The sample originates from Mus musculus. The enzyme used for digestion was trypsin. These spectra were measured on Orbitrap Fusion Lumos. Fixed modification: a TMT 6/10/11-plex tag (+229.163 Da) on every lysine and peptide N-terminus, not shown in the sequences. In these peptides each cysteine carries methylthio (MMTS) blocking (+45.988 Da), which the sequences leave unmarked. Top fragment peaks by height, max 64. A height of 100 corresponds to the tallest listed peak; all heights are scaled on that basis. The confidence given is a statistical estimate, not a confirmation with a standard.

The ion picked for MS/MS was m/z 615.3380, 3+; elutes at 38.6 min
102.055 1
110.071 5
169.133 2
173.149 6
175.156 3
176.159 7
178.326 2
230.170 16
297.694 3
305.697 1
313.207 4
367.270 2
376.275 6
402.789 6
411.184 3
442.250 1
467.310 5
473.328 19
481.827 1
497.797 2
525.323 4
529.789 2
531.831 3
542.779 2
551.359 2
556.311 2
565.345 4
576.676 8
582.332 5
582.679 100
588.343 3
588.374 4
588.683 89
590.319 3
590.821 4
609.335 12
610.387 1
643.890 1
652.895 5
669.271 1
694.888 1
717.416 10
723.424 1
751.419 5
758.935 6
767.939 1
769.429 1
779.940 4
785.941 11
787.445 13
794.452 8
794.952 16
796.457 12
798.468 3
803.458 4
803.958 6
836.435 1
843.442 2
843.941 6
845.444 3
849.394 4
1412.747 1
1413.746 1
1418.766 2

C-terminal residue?
K, lysine.

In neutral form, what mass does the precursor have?
M = (m/z − 1.00728) × 3 = 1842.992 Da.

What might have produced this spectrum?
- T(ph)EELEEAKK - 99%

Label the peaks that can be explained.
{"precursor-H3PO4+++": 582.679, "tag ion": 230.170, "precursor-H2O+++": 609.335, "y8++": 717.416, "y1": 376.275, "y3++": 402.789, "y4++": 467.310, "y7++": 652.895, "y6++": 588.374, "y5++": 531.831, "b1": 411.184, "y2++": 367.270, "b3": 669.271, "imm. E": 102.055, "y7-H2O++": 643.890, "b2-H3PO4": 442.250}